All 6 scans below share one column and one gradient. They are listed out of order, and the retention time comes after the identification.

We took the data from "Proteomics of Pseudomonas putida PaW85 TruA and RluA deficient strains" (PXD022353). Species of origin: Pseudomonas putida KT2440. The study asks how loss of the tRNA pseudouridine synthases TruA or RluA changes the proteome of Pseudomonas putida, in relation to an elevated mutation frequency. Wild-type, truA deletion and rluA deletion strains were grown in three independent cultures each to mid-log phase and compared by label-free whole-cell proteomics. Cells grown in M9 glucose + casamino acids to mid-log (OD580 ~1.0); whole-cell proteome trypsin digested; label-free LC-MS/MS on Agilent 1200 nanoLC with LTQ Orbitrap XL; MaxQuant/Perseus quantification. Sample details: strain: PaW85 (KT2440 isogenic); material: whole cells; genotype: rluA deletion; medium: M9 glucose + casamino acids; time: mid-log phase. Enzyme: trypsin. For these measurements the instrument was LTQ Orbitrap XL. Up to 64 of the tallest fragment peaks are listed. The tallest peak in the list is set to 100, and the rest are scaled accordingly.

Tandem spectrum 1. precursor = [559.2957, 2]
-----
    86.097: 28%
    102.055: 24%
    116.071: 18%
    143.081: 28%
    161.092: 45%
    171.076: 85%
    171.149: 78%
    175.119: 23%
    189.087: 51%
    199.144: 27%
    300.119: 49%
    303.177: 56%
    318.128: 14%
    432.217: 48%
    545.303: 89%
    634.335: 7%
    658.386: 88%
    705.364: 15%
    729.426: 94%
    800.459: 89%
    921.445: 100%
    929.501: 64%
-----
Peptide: STEAALLEQR (very high)
Peak assignments: 86.10 (immonium L/I), 102.06 (immonium E), 143.08 (int AA), 161.09 (a2), 171.08 (b2-H2O), 175.12 (y1), 189.09 (b2), 300.12 (b3-H2O), 303.18 (y2), 318.13 (b3), 432.22 (y3), 545.30 (y4), 658.39 (y5), 729.43 (y6), 800.46 (y7), 929.50 (y8)
tR = 89.6 min

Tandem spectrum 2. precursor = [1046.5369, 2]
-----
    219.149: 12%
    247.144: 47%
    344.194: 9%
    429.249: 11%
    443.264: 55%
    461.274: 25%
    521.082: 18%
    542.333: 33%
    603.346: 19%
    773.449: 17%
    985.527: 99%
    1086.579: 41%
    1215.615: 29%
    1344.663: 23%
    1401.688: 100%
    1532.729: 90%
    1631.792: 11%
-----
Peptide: VFITVMGEETPDAVQQSLK (very high)
Peak assignments: 219.15 (a2), 247.14 (b2), 443.26 (b4-H2O), 461.27 (b4), 542.33 (b5-H2O), 603.35 (y5), 773.45 (y7), 985.53 (y9), 1086.58 (y10), 1215.62 (y11), 1344.66 (y12), 1401.69 (y13), 1532.73 (y14), 1631.79 (y15)
tR = 179.9 min

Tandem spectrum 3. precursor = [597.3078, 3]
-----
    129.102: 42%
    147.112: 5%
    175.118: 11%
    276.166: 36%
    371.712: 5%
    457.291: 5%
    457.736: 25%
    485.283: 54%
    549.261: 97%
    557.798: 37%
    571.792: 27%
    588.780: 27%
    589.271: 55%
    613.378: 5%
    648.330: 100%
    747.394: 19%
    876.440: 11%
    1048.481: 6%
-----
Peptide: RTGAVKEGDEVVGSETR (very high)
Peak assignments: 175.12 (y1), 276.17 (y2), 371.71 (b7++), 457.74 (b9++), 485.28 (b5), 549.26 (y5), 571.79 (b11++), 589.27 (y11++), 613.38 (b6), 648.33 (y6), 747.39 (y7), 876.44 (y8), 1048.48 (y10)
tR = 43.3 min

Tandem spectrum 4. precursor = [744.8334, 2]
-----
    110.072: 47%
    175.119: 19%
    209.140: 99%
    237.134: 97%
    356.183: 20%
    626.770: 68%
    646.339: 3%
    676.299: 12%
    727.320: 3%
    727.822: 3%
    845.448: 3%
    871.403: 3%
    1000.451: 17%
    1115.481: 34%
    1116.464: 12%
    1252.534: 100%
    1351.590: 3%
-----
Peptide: HVHDEYQNYQR (very high)
Peak assignments: 110.07 (immonium H), 175.12 (y1), 209.14 (a2), 237.13 (b2), 356.18 (b3-H2O), 626.77 (y9++), 676.30 (y10++), 871.40 (y6), 1000.45 (y7), 1115.48 (y8), 1252.53 (y9), 1351.59 (y10)
tR = 37.8 min

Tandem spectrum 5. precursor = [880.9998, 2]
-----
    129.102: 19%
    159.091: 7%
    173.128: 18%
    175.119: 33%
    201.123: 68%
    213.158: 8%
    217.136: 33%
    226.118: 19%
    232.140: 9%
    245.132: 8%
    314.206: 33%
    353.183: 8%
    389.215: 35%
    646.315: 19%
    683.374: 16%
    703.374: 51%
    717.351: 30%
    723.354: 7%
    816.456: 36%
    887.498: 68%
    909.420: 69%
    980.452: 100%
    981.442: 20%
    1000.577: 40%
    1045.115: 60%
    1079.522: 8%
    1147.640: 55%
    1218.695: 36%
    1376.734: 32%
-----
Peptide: SLLASAAFIALSVQGQGK (very high)
Peak assignments: 129.10 (y1-H2O), 173.13 (a2), 201.12 (b2), 314.21 (b3), 389.22 (y4), 703.37 (y7), 816.46 (y8), 887.50 (y9), 1000.58 (y10), 1147.64 (y11), 1218.70 (y12), 1376.73 (y14)
tR = 237.4 min

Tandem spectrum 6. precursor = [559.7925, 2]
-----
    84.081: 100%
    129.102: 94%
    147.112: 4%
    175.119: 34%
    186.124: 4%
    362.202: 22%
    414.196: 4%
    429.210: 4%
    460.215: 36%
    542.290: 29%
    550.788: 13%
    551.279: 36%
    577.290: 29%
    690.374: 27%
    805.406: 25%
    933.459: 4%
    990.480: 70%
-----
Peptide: KGQDISVSER (very high)
Peak assignments: 84.08 (immonium K-NH3), 175.12 (y1), 186.12 (b2), 414.20 (int GQDI), 429.21 (b4), 542.29 (b5), 550.79 (precursor-H2O++), 551.28 (precursor-NH3++), 577.29 (y5), 690.37 (y6), 805.41 (y7), 933.46 (y8), 990.48 (y9)
tR = 37.3 min